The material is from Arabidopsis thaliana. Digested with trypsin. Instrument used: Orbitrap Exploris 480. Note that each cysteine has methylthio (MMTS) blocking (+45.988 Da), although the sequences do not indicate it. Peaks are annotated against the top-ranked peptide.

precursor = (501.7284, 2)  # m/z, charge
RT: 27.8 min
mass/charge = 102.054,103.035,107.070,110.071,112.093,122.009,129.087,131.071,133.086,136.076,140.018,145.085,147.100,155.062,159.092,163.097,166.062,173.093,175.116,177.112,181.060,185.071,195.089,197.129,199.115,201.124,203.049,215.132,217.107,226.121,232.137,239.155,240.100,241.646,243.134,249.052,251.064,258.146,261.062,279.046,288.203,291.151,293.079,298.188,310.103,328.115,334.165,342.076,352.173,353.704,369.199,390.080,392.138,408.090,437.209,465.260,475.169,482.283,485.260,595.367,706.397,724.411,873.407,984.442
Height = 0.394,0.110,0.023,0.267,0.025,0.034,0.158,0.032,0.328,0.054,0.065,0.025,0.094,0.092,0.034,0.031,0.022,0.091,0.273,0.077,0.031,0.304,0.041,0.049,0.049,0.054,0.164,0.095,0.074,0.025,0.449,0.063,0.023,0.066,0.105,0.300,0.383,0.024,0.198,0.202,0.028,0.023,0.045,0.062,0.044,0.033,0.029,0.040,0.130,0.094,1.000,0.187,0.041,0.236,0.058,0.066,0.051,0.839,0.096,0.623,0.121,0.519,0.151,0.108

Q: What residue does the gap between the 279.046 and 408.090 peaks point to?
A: Spacing 129.044 -> glutamate (E), residue mass 129.043.

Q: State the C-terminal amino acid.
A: Arginine, written R.

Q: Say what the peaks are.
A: a1 at 102.05, H immonium at 110.07, y1 at 175.12, int. HG at 195.09, y2 at 232.14, y4++ at 241.65, int. EL at 243.13, b2 at 279.05, y5++ at 298.19, y3-NH3 at 352.17, y6-H2O++ at 353.70, y3 at 369.20, b3-H2O at 390.08, b3 at 408.09, y7++ at 437.21, y4-NH3 at 465.26, y4 at 482.28, y5 at 595.37, y6-H2O at 706.40, y6 at 724.41, y7 at 873.41

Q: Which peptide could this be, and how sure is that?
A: ECELIHGR
Confidence: almost certain

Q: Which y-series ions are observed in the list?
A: y1, y2, y3, y4, y5, y6 and y7.

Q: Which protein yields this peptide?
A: Chlorophyll a-b binding protein CP29.1, chloroplastic (LHCB4.1, Q07473), residues 138 to 145; number of other genes with the same peptide: 6.

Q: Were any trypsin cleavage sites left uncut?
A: No missed cleavages.